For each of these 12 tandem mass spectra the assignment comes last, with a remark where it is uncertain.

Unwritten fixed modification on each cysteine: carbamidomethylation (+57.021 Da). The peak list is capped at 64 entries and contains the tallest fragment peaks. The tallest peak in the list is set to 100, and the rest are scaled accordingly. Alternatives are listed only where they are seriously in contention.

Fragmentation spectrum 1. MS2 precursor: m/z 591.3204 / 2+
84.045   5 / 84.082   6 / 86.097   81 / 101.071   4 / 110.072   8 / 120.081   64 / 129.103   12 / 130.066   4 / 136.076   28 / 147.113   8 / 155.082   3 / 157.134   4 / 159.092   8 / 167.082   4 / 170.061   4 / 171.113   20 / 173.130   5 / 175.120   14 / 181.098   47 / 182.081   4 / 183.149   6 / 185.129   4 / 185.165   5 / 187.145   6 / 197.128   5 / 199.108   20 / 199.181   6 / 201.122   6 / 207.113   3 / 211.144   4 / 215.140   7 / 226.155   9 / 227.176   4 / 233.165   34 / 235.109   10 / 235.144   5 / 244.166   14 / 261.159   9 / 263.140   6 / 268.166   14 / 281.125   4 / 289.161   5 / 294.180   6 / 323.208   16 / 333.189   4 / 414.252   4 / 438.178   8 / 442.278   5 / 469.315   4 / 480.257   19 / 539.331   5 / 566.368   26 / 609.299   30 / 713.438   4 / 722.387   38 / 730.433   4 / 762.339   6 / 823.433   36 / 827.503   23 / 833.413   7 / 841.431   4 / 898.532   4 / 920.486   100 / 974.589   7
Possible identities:
1. LFPTIEFASR isolated at M+1 - 0.99
Fragment assignments: 920.486 is y8 | 86.097 is immonium L/I | 120.081 is immonium F | 181.098 is int PT-H2O | 722.387 is y6 | 823.433 is y7 | 233.165 is a2 | 609.299 is y5 | 199.108 is int PT | 171.113 is int PT-CO | 480.257 is y4 | 175.120 is y1 | 261.159 is b2 | 215.140 is int TI | 187.145 is int TI-CO | 84.045 is immonium E-H2O | 197.128 is int TI-H2O | 333.189 is y3

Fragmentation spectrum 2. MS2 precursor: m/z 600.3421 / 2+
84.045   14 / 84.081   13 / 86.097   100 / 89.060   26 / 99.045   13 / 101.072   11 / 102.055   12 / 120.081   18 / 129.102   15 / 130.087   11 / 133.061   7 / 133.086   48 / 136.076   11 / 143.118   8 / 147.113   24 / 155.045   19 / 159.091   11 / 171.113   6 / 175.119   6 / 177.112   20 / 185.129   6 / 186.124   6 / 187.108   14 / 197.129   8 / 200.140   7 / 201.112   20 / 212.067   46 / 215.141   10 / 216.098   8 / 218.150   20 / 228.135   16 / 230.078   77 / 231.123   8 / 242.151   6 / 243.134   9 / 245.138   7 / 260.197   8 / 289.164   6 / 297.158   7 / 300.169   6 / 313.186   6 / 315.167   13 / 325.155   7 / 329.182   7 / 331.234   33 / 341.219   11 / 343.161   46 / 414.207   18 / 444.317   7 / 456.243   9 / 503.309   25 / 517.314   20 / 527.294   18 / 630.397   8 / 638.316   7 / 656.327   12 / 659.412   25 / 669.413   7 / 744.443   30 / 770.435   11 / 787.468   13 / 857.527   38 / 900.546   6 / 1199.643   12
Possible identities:
1. [Formyl]-GSGLLNIWLAK - 0.85
Fragment assignments: 86.097 is immonium L/I | 230.078 is b3 | 343.161 is b4 | 212.067 is b3-H2O | 857.527 is y7 | 331.234 is y3 | 744.443 is y6 | 147.113 is y1 | 218.150 is y2 | 517.314 is y4 | 155.045 is b2-H2O | 228.135 is int LN | 129.102 is y1-H2O | 84.081 is immonium K-NH3 | 315.167 is a4 | 159.091 is immonium W | 341.219 is int LLN | 130.087 is y1-NH3 | 456.243 is b5 | 630.397 is y5 | 143.118 is int GL-CO | 200.140 is y2-H2O | 185.129 is int LA | 171.113 is int GL | 300.169 is int IW

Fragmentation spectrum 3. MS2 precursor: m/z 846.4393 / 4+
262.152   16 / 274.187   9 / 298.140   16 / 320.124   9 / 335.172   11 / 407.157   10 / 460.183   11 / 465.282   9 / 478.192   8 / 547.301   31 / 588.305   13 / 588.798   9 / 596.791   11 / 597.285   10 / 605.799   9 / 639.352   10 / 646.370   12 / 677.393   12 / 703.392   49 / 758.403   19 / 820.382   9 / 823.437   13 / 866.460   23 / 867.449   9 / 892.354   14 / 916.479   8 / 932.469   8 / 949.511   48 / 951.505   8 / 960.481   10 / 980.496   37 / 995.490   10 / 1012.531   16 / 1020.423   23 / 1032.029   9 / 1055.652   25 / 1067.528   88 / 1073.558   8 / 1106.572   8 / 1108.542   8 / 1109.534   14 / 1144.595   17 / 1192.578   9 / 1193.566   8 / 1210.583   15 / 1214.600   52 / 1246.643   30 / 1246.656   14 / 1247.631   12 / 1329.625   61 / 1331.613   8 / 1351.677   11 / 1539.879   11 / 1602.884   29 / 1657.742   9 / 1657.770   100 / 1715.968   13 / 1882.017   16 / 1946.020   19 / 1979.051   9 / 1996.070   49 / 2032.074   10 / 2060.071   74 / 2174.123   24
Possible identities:
1. LAEHLISANPEAIVPAVPPALTSAGAGTDEDEAR - 0.60
Fragment assignments: 1657.770 is y17 | 949.511 is b9 | 1246.643 is b12 | 1020.423 is y10 | 298.140 is int PEA | 588.305 is b11^2 | 677.393 is b6 | 820.382 is y17-H2O^2

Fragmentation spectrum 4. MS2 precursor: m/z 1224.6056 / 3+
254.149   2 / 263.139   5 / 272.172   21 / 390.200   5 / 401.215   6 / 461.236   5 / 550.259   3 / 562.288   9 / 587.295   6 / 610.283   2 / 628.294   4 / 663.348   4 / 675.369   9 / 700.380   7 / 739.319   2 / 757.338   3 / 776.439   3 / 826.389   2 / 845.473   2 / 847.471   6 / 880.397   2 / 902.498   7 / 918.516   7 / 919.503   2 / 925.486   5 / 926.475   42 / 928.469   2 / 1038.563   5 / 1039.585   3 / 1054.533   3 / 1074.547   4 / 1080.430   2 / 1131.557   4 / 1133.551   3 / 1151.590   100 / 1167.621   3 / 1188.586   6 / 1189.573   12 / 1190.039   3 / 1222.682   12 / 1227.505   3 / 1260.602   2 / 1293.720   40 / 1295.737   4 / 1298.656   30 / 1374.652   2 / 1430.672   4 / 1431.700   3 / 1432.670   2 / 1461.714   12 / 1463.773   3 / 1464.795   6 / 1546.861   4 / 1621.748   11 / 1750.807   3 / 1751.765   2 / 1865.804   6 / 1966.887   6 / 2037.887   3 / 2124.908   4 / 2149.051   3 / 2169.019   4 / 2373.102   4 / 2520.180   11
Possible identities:
1. YVIPTDHVLLAAPGVSATDECYFPQPELWEPR isolated at M+1 - 0.99
Fragment assignments: 1151.590 is y9 | 926.475 is y7 | 1293.720 is b12 | 1298.656 is y10 | 272.172 is y2 | 1222.682 is b11 | 1461.714 is y11 | 2520.180 is b23 | 1621.748 is y12 | 700.380 is y5 | 1865.804 is y14 | 1966.887 is y15 | 401.215 is y3 | 587.295 is y4 | 1038.563 is b9 | 925.486 is b8 | 263.139 is b2 | 1546.861 is b15 | 2124.908 is y17 | 663.348 is int PTDHVL | 2037.887 is y16 | 1750.807 is y13 | 1054.533 is y8 | 550.259 is int PTDHV | 1260.602 is b23^2 | 254.149 is int PGV

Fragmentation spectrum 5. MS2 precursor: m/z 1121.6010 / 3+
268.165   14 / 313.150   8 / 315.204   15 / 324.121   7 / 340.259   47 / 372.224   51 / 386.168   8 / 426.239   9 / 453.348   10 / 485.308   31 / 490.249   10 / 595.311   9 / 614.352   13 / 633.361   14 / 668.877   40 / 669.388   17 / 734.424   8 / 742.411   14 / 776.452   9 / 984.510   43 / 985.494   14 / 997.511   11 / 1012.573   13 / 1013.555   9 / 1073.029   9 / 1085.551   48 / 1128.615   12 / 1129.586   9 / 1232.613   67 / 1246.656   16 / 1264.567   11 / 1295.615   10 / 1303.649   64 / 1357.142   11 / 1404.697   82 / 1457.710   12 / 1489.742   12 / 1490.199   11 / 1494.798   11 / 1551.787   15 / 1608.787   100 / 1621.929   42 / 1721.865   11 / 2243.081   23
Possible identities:
1. LILLDSPLM[Oxidation]IGTALTALGFTAFTNQQELGPAK isolated at M+2 - 0.90
Fragment assignments: 1608.787 is y15 | 1404.697 is y13 | 1232.613 is y11 | 1303.649 is y12 | 372.224 is y4 | 1085.551 is y10 | 340.259 is b3 | 984.510 is y9 | 1621.929 is b16-H2O | 485.308 is y5 | 1551.787 is y14 | 315.204 is y3 | 268.165 is int LGP | 742.411 is y7 | 1012.573 is b9 | 614.352 is y6 | 1721.865 is y16 | 453.348 is b4 | 386.168 is int QQE

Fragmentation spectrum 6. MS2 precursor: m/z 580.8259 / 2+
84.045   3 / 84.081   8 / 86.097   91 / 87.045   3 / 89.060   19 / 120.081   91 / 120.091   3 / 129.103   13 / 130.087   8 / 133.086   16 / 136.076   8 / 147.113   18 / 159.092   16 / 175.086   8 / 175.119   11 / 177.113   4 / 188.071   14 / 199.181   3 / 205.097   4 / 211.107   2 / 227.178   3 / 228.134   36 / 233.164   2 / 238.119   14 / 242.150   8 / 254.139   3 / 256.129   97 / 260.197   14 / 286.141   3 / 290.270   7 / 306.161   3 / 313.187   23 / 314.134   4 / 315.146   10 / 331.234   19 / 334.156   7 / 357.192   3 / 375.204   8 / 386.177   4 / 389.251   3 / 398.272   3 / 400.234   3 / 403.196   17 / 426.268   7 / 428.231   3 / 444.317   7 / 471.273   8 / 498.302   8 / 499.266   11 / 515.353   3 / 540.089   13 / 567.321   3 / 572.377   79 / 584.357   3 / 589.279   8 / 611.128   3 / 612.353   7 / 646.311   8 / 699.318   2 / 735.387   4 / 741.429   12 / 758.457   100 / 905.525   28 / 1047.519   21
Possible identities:
1. [Formyl]-NLFWGALALK - 0.85
Fragment assignments: 758.457 is y7 | 256.129 is b2 | 120.081 is immonium F | 86.097 is immonium L/I | 572.377 is y6 | 228.134 is a2 | 905.525 is y8 | 313.187 is int GALA | 331.234 is y3 | 147.113 is y1 | 403.196 is b3 | 159.092 is immonium W | 238.119 is b2-H2O | 260.197 is y2 | 129.103 is y1-H2O | 741.429 is y7-NH3 | 315.146 is int WGA | 242.150 is int GAL | 589.279 is b4 | 84.081 is immonium K-NH3 | 130.087 is y1-NH3 | 375.204 is a3 | 444.317 is y4 | 334.156 is int FW | 515.353 is y5 | 306.161 is int FW-CO | 428.231 is int WGAL | 699.318 is b6-H2O

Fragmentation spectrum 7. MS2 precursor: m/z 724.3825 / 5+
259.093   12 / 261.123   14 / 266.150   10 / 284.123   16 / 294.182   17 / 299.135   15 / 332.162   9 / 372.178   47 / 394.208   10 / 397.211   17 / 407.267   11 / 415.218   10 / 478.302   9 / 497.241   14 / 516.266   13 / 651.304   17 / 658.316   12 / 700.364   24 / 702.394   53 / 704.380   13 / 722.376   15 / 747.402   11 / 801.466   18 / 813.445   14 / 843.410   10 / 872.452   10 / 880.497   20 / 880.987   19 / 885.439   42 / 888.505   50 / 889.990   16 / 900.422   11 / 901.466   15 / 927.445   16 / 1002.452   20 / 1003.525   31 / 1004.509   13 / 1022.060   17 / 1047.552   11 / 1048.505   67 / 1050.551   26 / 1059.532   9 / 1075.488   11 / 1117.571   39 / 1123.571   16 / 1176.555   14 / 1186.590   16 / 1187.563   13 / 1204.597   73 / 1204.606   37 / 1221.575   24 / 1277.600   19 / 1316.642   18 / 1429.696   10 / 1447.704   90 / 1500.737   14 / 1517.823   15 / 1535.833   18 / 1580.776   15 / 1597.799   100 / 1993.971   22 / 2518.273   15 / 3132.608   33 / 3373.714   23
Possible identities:
1. LEEIFNQVKPQVVVHTASPPAQSNDSVSHALFK isolated at M+1 - 0.90
Fragment assignments: 1597.799 is y15 | 1204.597 is y11 | 702.394 is y6 | 888.505 is y8 | 372.178 is b3 | 1117.571 is y10 | 3132.608 is y29 | 1003.525 is y9 | 1050.551 is b19-NH3^2 | 1993.971 is y19 | 880.987 is b15^2 | 801.466 is y7 | 294.182 is y2 | 1186.590 is y11-H2O | 1580.776 is y15-NH3 | 1500.737 is y14 | 704.380 is b12-H2O^2 | 1187.563 is y11-NH3 | 658.316 is y12-NH3^2 | 259.093 is int EE | 407.267 is y3 | 394.208 is int PPAQ | 266.150 is int PPA | 478.302 is y4

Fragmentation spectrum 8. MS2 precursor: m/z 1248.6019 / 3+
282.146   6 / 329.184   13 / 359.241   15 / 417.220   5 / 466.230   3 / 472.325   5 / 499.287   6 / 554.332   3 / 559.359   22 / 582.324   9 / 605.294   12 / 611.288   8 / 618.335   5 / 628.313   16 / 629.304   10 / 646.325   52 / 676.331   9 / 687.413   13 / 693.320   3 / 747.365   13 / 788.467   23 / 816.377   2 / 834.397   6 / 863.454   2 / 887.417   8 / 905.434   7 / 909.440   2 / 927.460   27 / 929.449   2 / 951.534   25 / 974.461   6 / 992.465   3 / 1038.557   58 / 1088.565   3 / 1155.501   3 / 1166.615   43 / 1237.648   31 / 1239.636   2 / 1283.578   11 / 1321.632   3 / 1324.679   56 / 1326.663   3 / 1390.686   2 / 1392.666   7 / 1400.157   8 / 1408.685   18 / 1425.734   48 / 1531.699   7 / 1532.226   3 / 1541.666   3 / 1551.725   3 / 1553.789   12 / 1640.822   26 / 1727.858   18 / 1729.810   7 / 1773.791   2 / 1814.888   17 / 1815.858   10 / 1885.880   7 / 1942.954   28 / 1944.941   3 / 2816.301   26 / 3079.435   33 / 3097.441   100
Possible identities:
1. TQVLGM[Oxidation]PPSPPEAASASYGASSSQTSAQSYTQSLLAR isolated at M+1 - 0.99
Fragment assignments: 3097.441 is y31 | 1038.557 is y9 | 1324.679 is y12 | 646.325 is b6 | 1425.734 is y13 | 1166.615 is y10 | 3079.435 is y31-H2O | 1237.648 is y11 | 1942.954 is y19 | 927.460 is b9 | 1640.822 is y15 | 2816.301 is y28 | 951.534 is y8 | 788.467 is y7 | 559.359 is y5 | 1727.858 is y16 | 1408.685 is y28^2 | 1814.888 is y17 | 628.313 is b6-H2O | 359.241 is y3 | 329.184 is b3 | 687.413 is y6 | 1553.789 is y14 | 605.294 is int PPSPPE | 629.304 is b6-NH3 | 582.324 is b6-CH4SO | 1400.157 is y28-NH3^2 | 1392.666 is b14 | 282.146 is int PPS | 499.287 is b5 | 417.220 is int VLGM[Oxidation] | 472.325 is y4 | 1321.632 is b13 | 466.230 is int PPEAA | 909.440 is b9-H2O

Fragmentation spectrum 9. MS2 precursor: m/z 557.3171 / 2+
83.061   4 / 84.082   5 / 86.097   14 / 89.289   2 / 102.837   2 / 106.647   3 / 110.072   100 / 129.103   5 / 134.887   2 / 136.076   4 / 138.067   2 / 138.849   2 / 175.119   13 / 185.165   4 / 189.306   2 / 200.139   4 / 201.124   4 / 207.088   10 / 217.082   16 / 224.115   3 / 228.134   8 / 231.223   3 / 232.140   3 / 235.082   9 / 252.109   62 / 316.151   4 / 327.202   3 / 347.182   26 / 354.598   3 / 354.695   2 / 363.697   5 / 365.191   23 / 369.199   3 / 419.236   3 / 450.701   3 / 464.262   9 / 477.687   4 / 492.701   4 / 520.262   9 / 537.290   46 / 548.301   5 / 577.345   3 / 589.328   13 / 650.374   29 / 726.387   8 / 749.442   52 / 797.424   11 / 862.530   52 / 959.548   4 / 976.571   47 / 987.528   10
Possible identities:
1. HNIVLPAHGR - 0.99
Fragment assignments: 110.072 is immonium H | 252.109 is b2 | 749.442 is y7 | 862.530 is y8 | 976.571 is y9 | 537.290 is y5 | 650.374 is y6 | 347.182 is b3-H2O | 365.191 is b3 | 86.097 is immonium L/I | 175.119 is y1 | 235.082 is b2-NH3 | 464.262 is b4 | 520.262 is y5-NH3 | 228.134 is int NI | 200.139 is int NI-CO | 959.548 is y9-NH3 | 327.202 is int NIV | 224.115 is a2 | 577.345 is b5 | 232.140 is y2 | 369.199 is y3

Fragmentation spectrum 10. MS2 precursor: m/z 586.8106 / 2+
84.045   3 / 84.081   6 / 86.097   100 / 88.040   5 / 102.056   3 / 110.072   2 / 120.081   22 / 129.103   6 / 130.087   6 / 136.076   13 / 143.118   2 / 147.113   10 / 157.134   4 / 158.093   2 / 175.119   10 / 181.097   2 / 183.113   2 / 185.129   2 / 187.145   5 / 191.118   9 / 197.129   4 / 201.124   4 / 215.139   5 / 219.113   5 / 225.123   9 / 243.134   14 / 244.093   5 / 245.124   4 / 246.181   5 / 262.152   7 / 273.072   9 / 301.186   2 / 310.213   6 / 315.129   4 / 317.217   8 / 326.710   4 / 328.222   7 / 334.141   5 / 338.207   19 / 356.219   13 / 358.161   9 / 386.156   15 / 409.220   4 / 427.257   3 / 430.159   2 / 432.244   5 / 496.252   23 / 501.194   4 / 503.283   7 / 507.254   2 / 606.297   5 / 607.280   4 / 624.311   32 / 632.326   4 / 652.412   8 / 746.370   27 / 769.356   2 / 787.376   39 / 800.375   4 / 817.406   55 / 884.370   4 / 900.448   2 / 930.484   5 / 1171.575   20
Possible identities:
1. [Formyl]-LTIANEADAVK - 0.80
2. LT[Formyl]IANEADAVK - 0.05
Positional isomers that this scan does not fully resolve.
Fragment assignments, assuming the first: 86.097 is immonium L/I | 817.406 is y8 | 746.370 is y7 | 338.207 is b3-H2O | 243.134 is b2 | 356.219 is b3 | 147.113 is y1 | 225.123 is b2-H2O | 317.217 is y3 | 503.283 is y5 | 328.222 is a3 | 129.103 is y1-H2O | 130.087 is y1-NH3 | 84.081 is immonium K-NH3 | 246.181 is y2 | 215.139 is a2 | 432.244 is y4 | 930.484 is y9 | 244.093 is int NE | 88.040 is immonium D | 315.129 is int ANE | 157.134 is int IA-CO | 632.326 is y6 | 800.375 is y8-NH3 | 84.045 is immonium E-H2O | 427.257 is b4 | 102.056 is immonium E | 185.129 is int IA | 430.159 is int NEAD

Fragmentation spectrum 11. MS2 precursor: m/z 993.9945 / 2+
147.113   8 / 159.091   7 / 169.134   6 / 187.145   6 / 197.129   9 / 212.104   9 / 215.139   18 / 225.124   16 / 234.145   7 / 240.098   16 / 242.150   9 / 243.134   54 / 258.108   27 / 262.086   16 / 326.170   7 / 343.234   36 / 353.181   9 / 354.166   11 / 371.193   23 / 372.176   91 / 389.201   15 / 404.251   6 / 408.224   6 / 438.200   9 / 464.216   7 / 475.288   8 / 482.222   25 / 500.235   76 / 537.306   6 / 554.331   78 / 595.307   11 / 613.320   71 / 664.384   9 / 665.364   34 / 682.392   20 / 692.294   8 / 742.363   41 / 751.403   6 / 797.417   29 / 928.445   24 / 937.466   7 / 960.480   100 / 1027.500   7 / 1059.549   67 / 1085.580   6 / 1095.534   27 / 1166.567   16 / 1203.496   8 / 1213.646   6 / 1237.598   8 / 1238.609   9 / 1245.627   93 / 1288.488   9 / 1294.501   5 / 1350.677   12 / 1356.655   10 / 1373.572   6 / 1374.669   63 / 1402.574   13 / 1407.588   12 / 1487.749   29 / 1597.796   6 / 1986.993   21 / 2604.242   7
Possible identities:
1. [Formyl]-TLEQLEWVYDQPNPVK - 0.75
2. T[Formyl]LEQLEWVYDQPNPVK - 0.10
Positional isomers that this scan does not fully resolve.
Fragment assignments, assuming the first: 960.480 is y8 | 1245.627 is y10 | 372.176 is b3 | 554.331 is y5 | 500.235 is b4 | 613.320 is b5 | 1059.549 is y9 | 1374.669 is y11 | 243.134 is b2 | 742.363 is b6 | 343.234 is y3 | 665.364 is y6-NH3 | 1487.749 is y12 | 797.417 is y7 | 258.108 is int EQ | 482.222 is b4-H2O | 928.445 is b7 | 371.193 is int LEQ | 1986.993 is parent | 682.392 is y6 | 215.139 is a2 | 240.098 is int EQ-H2O | 225.124 is b2-H2O | 595.307 is b5-H2O | 354.166 is b3-H2O | 1356.655 is y11-H2O | 197.129 is int PV | 212.104 is int PN | 242.150 is int QL | 353.181 is int LEQ-H2O | 147.113 is y1 | 159.091 is immonium W | 1027.500 is b8 | 537.306 is y5-NH3 | 1597.796 is y13-H2O | 408.224 is int PNPV | 169.134 is int PV-CO

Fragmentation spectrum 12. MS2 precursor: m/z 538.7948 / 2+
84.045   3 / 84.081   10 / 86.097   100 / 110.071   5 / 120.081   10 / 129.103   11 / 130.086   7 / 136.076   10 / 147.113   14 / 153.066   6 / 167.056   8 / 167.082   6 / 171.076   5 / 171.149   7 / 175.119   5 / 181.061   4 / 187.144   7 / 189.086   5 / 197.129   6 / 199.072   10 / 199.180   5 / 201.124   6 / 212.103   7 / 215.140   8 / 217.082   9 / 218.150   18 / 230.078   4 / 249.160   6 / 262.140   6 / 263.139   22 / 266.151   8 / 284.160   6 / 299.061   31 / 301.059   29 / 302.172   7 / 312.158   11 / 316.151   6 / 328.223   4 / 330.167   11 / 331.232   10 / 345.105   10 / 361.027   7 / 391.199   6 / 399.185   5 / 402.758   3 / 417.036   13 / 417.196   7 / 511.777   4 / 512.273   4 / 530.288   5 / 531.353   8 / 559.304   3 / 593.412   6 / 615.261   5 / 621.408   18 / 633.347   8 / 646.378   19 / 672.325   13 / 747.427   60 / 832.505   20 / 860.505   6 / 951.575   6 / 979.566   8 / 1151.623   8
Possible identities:
1. [Formyl]-STLTDSLLAK - 0.65
2. S[Formyl]TLTDSLLAK - 0.20
3. ST[Formyl]LTDSLLAK - 0.05
Positional isomers that this scan does not fully resolve.
Fragment assignments, assuming the first: 86.097 is immonium L/I | 747.427 is y7 | 646.378 is y6 | 218.150 is y2 | 147.113 is y1 | 330.167 is b3 | 129.103 is y1-H2O | 312.158 is b3-H2O | 331.232 is y3 | 84.081 is immonium K-NH3 | 199.072 is b2-H2O | 217.082 is b2 | 531.353 is y5 | 215.140 is int TL | 187.144 is int TL-CO | 302.172 is a3 | 417.196 is int LTDS | 130.086 is y1-NH3 | 197.129 is int TL-H2O | 316.151 is int DSL | 860.505 is y8 | 201.124 is y2-NH3 | 530.288 is parent-NH3^2 | 189.086 is a2 | 615.261 is b6-H2O

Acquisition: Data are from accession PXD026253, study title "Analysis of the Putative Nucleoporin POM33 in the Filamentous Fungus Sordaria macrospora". In terms of species, the sample is from Sordaria macrospora. Protein digestion was performed with trypsin. MS instrument: Q Exactive HF. Fragments with a clear isotope pattern were recalculated as singly charged ions.